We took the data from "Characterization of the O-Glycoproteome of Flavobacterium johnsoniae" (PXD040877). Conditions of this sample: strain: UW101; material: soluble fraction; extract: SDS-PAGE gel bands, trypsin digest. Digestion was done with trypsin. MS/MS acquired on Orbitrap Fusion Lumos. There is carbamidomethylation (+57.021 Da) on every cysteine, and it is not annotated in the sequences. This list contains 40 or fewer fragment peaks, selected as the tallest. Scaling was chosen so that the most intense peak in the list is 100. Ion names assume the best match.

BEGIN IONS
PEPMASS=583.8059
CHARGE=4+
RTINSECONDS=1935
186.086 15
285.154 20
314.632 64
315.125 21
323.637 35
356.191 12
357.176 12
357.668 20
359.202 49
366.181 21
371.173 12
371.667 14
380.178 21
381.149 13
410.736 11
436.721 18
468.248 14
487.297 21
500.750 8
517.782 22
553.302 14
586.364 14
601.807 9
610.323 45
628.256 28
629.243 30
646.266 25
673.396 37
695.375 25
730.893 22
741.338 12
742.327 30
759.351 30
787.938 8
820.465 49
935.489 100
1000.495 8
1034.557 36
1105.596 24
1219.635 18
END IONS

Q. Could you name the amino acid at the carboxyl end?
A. Arginine [R].

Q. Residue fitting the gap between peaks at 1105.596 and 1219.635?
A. The residue matching the gap of 114.039 is asparagine (N), residue mass 114.043.

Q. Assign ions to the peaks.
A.
359.202	y3 +PSR
487.297	y4 +K
586.364	y5 +V
673.396	y6 +S
820.465	y7 +F
410.736	y7²⁺
935.489	y8 +D
468.248	y8²⁺
1034.557	y9 +V
517.782	y9²⁺
1105.596	y10 +A
553.302	y10²⁺
1219.635	y11 +N
610.323	y11²⁺
695.375	y13²⁺ +GL
730.893	y14²⁺ +A
646.266	b5
323.637	b5²⁺
759.351	b6 +I
380.178	b6²⁺
436.721	b7²⁺ +L
1000.495	b9 +AG
500.750	b9²⁺
601.807	y11-NH3²⁺
628.256	b5-H2O
629.243	b5-NH3
314.632	b5-H2O²⁺
315.125	b5-NH3²⁺
741.338	b6-H2O
742.327	b6-NH3
371.173	b6-H2O²⁺
371.667	b6-NH3²⁺
186.086	int. NA
285.154	int. GLN
356.191	int. AGLN
357.176	int. QDI
381.149	int. HQD

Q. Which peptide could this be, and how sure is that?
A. QHHQDILAGLNAVDFSVKPSR - 0.99

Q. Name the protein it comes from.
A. Peptidase family S33-like protein (Fjoh_1699, A5FJ84), residues 116 to 136.

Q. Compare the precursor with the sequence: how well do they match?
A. Calculation gives m/z 583.8094, hence an error of -5.9 ppm.

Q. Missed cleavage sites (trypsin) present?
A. Zero missed sites.